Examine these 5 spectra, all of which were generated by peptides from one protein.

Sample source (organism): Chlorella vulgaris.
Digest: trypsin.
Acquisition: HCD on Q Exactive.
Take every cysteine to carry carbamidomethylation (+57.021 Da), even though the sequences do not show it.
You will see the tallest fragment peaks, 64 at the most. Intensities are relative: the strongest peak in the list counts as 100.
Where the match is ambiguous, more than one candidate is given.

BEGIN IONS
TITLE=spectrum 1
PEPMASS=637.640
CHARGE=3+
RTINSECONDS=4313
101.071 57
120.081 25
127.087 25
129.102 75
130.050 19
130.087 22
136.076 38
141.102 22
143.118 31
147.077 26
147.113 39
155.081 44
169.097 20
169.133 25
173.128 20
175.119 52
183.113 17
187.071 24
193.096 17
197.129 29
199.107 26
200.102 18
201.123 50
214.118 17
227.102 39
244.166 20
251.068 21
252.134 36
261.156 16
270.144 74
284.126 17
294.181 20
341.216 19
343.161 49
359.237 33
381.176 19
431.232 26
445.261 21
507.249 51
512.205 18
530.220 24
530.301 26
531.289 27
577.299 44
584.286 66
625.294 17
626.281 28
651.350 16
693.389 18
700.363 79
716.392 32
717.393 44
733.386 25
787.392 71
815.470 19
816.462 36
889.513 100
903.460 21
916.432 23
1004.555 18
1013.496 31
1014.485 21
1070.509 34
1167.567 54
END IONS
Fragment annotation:
175.119: y1 +R
359.237: y3 +AI
700.363: y6 +PED
787.392: y7 +S
916.432: y8 +E
1013.496: y9 +P
507.249: y9++
1070.509: y10 +G
1167.567: y11 +P
584.286: y11++
530.220: b5
284.126: b3-NH3
512.205: b5-H2O
625.294: b6-H2O
626.281: b6-NH3
101.071: a1
252.134: int PGP
343.161: int DNL
381.176: int PGPE
Top hit: QTADNLTPGPESPEDAIR
Confidence: 99%

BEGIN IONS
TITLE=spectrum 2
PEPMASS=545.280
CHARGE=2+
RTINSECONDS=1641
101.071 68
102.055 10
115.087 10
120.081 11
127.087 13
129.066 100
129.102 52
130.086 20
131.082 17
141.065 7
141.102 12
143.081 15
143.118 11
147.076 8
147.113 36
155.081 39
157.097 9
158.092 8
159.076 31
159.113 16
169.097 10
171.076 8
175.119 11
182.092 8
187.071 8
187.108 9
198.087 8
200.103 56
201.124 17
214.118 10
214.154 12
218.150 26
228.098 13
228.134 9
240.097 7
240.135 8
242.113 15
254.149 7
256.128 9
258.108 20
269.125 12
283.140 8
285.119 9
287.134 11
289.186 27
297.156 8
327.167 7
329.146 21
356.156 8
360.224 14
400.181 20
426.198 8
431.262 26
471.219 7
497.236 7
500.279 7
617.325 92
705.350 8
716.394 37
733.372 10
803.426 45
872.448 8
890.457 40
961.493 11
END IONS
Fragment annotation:
147.113: y1 +K
218.150: y2 +A
289.186: y3 +A
360.224: y4 +A
431.262: y5 +A
617.325: y7 +AD
716.394: y8 +V
803.426: y9 +S
890.457: y10 +S
961.493: y11 +A
129.066: b2 +GA
200.103: b3 +A
287.134: b4 +S
129.102: y1-H2O
130.086: y1-NH3
201.124: y2-NH3
872.448: y10-H2O
182.092: b3-H2O
269.125: b4-H2O
356.156: b5-H2O
101.071: a2
115.087: int AA-CO
131.082: int AS-CO
141.065: int AS-H2O
143.081: int AA
159.076: int AS
159.113: int SV-CO
169.097: int SV-H2O
187.071: int AD
187.108: int SV
214.118: int AAA
258.108: int ADA
329.146: int ADAA
Top hit: GAASSVADAAAAK
Confidence: 99%

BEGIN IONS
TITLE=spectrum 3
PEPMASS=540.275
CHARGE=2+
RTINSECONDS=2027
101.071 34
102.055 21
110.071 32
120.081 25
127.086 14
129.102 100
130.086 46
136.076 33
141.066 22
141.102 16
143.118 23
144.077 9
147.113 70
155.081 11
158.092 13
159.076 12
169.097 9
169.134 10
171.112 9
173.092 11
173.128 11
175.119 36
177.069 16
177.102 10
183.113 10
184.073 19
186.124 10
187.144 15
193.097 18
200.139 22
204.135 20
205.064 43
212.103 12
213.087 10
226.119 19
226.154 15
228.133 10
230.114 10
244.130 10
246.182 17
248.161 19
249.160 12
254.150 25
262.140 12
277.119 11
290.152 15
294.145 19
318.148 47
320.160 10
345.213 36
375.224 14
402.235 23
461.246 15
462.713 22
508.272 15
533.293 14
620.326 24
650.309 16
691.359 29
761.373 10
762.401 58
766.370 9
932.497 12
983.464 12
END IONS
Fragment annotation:
147.113: y1 +K
262.140: y2 +D
375.224: y3 +L
533.293: y5 +GT
620.326: y6 +S
691.359: y7 +A
762.401: y8 +A
932.497: y10 +GL
205.064: b2 +M(ox)G
318.148: b3 +L
129.102: y1-H2O
130.086: y1-NH3
244.130: y2-H2O
141.066: b2-CH4SO
254.150: b3-CH4SO
177.069: a2
290.152: a3
508.272: prec-CH4SO++
212.103: int AAS-H2O
230.114: int AAS
Top hit: M(ox)GLAASGTLDK
Confidence: 99%

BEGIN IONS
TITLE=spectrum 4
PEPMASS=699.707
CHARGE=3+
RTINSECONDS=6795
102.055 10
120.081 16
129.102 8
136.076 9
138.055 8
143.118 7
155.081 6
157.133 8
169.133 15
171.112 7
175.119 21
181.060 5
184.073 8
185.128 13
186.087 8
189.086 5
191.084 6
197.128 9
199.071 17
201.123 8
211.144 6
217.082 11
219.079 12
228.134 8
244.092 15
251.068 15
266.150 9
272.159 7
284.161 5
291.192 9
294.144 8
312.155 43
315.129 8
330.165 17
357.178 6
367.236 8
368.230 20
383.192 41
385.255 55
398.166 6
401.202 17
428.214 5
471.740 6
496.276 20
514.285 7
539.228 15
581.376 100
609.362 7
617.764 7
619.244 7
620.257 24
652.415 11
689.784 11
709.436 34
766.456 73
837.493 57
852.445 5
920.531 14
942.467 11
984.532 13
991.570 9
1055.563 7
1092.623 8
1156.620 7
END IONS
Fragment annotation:
175.119: y1 +R
385.255: y3 +PI
581.376: y5 +PV
291.192: y5++
652.415: y6 +A
709.436: y7 +G
766.456: y8 +G
837.493: y9 +A
984.532: y10 +M(ox)
1055.563: y11 +A
1156.620: y12 +T
217.082: b2 +ES
330.165: b3 +L
401.202: b4 +A
514.285: b5 +L
368.230: y3-NH3
920.531: y10-CH4SO
991.570: y11-CH4SO
199.071: b2-H2O
312.155: b3-H2O
383.192: b4-H2O
496.276: b5-H2O
609.362: b6-H2O
852.445: b8-H2O
102.055: a1
189.086: a2
157.133: int LA-CO
169.133: int PV-CO
185.128: int LA
186.087: int AGG
191.084: int AM(ox)-CO
197.128: int PV
201.123: int SL
211.144: int PI
219.079: int AM(ox)
228.134: int LN
244.092: int NE
272.159: int SLA
315.129: int NEA
357.178: int LNE
428.214: int LNEA
Top hit: ESLALLNEATAM(ox)AGGAPVPIR
Confidence: 99%

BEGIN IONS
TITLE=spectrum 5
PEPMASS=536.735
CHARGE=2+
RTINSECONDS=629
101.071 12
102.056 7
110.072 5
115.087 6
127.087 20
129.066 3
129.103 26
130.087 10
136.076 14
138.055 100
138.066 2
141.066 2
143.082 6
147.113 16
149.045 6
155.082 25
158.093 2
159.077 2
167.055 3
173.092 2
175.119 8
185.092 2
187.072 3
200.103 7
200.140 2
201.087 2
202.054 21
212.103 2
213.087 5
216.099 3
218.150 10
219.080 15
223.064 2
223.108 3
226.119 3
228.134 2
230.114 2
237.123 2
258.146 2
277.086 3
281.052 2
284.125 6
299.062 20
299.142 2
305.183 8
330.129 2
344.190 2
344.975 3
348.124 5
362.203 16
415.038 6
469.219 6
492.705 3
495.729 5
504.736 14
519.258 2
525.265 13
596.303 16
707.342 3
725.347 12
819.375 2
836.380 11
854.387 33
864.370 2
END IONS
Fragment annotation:
147.113: y1 +K
218.150: y2 +A
305.183: y3 +S
362.203: y4 +G
525.265: y5 +Y
596.303: y6 +A
725.347: y7 +E
854.387: y8 +E
219.080: b2 +AM(ox)
348.124: b3 +E
129.103: y1-H2O
130.087: y1-NH3
200.140: y2-H2O
344.190: y4-H2O
707.342: y7-H2O
836.380: y8-H2O
492.705: y9-NH3++
155.082: b2-CH4SO
284.125: b3-CH4SO
504.736: prec-CH4SO++
216.099: int GSA
330.129: int EEA
102.056: immonium E
136.076: immonium Y
Top hit: AM(ox)EEAYGSAK
Confidence: 99%

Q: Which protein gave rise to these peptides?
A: Uncharacterized protein (D9Q98_008180, A0A9D4YSZ8).

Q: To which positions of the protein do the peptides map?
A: MGLAASGTLDK (36-46), ESLALLNEATAMAGGAPVPIR (277-297), GAASSVADAAAAK (482-494), AMEEAYGSAK (561-570), QTADNLTPGPESPEDAIR (655-672).

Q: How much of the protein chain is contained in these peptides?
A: Coverage by residue: 73 of 764 (10%).